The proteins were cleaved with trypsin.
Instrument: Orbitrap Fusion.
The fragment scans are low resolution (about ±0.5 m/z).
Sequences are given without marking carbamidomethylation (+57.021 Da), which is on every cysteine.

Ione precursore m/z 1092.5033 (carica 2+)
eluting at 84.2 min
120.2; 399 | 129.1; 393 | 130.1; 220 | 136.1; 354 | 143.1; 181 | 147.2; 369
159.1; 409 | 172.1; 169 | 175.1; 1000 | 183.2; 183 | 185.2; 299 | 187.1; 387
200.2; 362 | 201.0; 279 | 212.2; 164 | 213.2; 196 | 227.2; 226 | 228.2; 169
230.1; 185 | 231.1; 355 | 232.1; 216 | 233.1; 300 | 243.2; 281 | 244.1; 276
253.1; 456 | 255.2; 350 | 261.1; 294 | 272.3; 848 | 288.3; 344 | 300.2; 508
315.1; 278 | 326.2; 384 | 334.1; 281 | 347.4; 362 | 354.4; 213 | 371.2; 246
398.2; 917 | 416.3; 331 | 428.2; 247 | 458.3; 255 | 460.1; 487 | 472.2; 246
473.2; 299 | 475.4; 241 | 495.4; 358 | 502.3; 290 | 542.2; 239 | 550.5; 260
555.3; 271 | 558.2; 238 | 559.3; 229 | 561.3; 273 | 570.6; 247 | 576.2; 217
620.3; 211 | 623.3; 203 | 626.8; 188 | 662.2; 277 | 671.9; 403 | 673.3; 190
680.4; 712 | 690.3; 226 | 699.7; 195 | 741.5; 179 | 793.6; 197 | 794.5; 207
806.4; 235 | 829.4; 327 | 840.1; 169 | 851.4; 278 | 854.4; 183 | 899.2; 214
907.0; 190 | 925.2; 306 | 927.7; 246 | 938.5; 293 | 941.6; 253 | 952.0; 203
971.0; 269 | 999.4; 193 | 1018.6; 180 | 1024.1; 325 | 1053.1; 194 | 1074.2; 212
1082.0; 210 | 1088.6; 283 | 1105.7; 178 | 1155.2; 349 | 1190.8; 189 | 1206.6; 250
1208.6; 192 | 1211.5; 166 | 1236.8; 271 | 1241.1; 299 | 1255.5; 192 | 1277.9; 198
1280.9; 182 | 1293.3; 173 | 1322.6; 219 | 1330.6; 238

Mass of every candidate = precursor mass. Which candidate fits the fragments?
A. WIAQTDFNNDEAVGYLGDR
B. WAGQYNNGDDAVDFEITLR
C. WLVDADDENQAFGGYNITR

(A)
b and y ions that find a matching peak: 12 for A, 6 for B and 6 for C.

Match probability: 99%
Ions assigned:
mz,ion
175.1,y1
347.4,y3
460.1,y4
623.3,y5
680.4,y6
1208.6,y11
1322.6,y12
300.2,b2
371.2,b3
272.3,a2
120.2,imm F
136.1,imm Y